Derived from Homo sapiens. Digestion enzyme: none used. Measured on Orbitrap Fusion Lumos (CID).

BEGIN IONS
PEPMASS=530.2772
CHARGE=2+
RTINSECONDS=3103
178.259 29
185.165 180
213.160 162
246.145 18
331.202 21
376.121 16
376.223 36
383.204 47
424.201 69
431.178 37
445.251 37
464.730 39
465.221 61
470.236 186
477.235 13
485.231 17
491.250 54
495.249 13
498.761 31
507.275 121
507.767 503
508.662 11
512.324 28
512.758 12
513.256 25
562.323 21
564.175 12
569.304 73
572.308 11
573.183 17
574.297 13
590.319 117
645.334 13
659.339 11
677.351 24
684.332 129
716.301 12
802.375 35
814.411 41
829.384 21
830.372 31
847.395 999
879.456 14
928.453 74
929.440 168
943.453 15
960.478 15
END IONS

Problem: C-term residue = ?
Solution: Leucine or isoleucine, written L/I.

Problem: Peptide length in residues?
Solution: The peptide is 9 residues long.

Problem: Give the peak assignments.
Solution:
m/z 246.145: y2 +NI
m/z 383.204: y3 +H
m/z 470.236: y4 +S
m/z 569.304: y5 +V
m/z 684.332: y6 +D
m/z 847.395: y7 +Y
m/z 424.201: y7^2+
m/z 960.478: y8 +I
m/z 213.160: b2 +VI
m/z 376.223: b3 +Y
m/z 491.250: b4 +D
m/z 590.319: b5 +V
m/z 677.351: b6 +S
m/z 814.411: b7 +H
m/z 928.453: b8 +N
m/z 464.730: b8^2+
m/z 829.384: y7-18
m/z 830.372: y7-17
m/z 943.453: y8-17
m/z 572.308: b5-18
m/z 659.339: b6-18
m/z 185.165: a2
m/z 562.323: a5

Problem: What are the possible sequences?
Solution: VIYDVSHNI
ID confidence: 0.99
Alternative assignments: none close

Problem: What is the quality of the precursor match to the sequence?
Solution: By calculation the m/z is 530.2771, which means an error of +0.2 ppm.

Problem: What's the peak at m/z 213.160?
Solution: The peak at m/z 213.160 is assigned to b2, which represents the first 2 residues (VI), charge 1+.

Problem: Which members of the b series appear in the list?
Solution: b2, b3, b4, b5, b6, b7 and b8.

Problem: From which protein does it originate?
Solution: RNA-splicing ligase RtcB homolog (RTCB, Q9Y3I0), residues 347 to 355.